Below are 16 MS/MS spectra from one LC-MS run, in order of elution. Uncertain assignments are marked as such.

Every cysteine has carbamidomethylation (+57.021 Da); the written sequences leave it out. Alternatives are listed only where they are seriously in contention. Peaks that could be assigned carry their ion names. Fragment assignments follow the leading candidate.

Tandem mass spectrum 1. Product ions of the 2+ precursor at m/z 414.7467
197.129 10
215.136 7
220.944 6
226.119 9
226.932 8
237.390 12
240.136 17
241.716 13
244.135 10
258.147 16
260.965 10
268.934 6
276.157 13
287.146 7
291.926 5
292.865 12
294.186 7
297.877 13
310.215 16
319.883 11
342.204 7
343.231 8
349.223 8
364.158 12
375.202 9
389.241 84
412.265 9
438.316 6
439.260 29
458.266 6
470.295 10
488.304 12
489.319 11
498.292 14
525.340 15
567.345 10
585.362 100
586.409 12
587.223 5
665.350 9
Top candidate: unassigned

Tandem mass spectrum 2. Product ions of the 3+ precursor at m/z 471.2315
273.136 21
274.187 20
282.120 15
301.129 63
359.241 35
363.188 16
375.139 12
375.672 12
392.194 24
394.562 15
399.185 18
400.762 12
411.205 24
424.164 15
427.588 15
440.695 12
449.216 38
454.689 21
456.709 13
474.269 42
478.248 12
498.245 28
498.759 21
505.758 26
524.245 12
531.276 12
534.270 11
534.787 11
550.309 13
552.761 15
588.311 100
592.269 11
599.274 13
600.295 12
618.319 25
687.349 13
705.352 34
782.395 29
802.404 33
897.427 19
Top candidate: unknown

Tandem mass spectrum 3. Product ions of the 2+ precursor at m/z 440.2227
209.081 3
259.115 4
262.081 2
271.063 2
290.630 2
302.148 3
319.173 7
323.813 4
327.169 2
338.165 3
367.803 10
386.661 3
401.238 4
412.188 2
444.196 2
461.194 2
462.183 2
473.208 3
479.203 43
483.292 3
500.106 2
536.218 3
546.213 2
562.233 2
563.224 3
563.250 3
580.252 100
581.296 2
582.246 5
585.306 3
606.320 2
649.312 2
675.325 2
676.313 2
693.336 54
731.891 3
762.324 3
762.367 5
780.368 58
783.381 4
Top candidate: no confident match

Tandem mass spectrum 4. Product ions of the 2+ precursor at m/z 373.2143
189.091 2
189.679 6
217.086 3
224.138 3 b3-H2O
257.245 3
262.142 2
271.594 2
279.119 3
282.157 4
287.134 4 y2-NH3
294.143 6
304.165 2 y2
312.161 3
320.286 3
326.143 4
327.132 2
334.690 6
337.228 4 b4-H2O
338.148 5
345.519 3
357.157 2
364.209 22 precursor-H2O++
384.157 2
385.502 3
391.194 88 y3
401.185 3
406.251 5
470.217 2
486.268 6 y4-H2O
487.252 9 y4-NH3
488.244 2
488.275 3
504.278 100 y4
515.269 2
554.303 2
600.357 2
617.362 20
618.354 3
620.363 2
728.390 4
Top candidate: AVALSER
Match probability: 75%

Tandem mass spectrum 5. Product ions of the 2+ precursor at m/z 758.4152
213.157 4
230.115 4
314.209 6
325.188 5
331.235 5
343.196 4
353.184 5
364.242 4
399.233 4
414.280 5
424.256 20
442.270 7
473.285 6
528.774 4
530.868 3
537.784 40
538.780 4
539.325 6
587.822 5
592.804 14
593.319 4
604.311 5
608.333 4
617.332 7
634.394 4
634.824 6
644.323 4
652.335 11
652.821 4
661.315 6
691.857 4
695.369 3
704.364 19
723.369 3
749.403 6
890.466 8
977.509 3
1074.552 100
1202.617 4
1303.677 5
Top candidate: no confident match

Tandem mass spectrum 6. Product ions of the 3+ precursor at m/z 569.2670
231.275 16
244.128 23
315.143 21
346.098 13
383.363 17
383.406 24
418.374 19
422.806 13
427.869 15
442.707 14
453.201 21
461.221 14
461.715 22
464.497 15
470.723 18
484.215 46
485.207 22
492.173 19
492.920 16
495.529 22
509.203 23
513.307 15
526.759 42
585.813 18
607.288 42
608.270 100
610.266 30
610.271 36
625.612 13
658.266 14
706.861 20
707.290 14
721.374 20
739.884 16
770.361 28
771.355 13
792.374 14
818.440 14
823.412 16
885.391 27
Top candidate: not identified

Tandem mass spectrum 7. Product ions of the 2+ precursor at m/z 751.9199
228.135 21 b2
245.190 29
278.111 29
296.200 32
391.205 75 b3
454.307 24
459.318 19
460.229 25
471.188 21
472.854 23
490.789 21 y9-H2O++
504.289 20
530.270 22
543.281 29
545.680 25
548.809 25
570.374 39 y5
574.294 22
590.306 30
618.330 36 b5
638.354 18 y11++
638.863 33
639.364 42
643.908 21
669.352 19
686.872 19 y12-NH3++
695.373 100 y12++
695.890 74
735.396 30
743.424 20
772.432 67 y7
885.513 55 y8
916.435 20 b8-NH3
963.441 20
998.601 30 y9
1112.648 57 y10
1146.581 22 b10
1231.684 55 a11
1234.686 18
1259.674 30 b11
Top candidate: LNYNLLSDRGLPK
Match probability: 99%
Molecular formula: C67H111N19O20 | Mass error: -0.0 ppm

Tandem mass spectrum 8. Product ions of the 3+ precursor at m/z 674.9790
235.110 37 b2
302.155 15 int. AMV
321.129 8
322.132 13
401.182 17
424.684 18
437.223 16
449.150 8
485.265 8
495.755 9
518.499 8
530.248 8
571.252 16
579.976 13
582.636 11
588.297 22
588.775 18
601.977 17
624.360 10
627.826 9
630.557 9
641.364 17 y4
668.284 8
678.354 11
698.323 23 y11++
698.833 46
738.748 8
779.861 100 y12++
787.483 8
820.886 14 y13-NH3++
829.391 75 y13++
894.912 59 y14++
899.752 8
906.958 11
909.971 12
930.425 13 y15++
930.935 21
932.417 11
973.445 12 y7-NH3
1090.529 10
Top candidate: YAMVYGYNAAYDRYFR
Match probability: 90%
Molecular formula: C95H127N23O25S | Mass error: +2.8 ppm

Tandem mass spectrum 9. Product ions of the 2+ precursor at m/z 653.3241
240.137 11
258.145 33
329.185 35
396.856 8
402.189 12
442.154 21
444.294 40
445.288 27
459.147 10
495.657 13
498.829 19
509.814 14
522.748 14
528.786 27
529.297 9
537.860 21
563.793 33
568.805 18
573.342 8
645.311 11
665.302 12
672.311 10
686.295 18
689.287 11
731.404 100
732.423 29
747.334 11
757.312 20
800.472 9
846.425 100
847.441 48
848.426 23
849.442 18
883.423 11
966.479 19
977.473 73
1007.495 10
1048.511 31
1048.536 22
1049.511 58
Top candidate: unassigned

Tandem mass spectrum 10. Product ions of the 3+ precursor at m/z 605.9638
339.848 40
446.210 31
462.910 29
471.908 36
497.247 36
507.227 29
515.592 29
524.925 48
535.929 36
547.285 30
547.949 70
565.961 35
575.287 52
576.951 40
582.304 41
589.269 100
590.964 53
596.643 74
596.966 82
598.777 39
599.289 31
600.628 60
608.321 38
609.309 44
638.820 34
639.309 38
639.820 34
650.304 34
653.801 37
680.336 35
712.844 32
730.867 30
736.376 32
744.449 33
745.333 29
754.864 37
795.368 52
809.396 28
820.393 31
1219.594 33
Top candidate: none found

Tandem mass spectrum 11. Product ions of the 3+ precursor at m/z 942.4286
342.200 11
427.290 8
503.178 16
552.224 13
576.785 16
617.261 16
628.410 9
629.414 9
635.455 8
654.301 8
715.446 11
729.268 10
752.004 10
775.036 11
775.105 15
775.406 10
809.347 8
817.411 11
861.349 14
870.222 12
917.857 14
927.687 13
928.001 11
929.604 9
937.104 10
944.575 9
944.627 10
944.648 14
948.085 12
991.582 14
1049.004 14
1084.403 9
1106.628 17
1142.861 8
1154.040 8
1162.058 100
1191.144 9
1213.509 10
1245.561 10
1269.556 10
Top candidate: unassigned

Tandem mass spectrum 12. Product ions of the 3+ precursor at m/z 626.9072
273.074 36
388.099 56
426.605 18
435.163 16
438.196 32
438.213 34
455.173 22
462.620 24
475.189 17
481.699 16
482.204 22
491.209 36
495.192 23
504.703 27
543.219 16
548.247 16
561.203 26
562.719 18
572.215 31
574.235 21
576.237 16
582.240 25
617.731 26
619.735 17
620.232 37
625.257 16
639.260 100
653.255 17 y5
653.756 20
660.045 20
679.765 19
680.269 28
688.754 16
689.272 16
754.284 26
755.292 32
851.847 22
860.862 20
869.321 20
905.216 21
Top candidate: DAETTMGNENYGCTCR
Match probability: 60%

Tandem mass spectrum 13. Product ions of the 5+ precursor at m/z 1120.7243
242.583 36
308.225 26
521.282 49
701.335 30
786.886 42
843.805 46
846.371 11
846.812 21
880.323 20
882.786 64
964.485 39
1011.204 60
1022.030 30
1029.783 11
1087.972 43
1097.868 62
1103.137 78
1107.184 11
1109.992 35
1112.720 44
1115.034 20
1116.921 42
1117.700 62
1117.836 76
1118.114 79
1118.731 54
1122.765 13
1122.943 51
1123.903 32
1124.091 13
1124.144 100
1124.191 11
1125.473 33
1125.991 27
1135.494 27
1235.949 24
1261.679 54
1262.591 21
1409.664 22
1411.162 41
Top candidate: no peptide assigned

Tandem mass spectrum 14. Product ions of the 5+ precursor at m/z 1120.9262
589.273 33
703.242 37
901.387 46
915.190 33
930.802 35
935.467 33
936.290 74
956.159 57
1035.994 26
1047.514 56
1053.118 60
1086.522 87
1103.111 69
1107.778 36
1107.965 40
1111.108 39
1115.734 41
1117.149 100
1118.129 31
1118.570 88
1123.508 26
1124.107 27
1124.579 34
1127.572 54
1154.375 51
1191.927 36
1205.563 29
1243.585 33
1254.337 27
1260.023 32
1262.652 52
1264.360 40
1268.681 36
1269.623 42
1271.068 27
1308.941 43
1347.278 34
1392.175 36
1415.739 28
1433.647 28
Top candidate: unidentified

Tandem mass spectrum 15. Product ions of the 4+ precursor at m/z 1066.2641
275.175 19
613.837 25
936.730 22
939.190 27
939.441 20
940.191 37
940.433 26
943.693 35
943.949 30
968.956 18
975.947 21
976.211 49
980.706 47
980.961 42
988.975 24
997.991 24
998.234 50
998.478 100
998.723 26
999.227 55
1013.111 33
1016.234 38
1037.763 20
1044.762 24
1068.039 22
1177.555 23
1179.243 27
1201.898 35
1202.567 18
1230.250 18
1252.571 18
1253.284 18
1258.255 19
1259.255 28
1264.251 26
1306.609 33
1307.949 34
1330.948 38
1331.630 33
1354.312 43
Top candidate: unidentified

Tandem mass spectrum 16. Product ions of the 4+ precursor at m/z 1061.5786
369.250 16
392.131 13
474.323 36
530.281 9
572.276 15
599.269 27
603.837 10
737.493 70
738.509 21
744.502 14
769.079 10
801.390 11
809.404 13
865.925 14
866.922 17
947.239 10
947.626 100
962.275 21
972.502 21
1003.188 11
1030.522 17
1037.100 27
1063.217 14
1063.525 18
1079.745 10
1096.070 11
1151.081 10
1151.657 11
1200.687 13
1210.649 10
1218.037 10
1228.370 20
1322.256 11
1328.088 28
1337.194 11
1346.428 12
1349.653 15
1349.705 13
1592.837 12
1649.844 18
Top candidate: no reliable match

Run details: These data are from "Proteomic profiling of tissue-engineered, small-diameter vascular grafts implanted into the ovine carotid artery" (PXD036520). Derived from Ovis aries. Proteomic profiling of biodegradable small-diameter tissue-engineered vascular grafts explanted from the sheep carotid artery after long-term implantation, to find molecular signatures of graft remodelling or failure. Grafts are compared with intact contralateral carotid arteries from the same animals. The proteins had been digested by trypsin. Recorded on timsTOF Pro.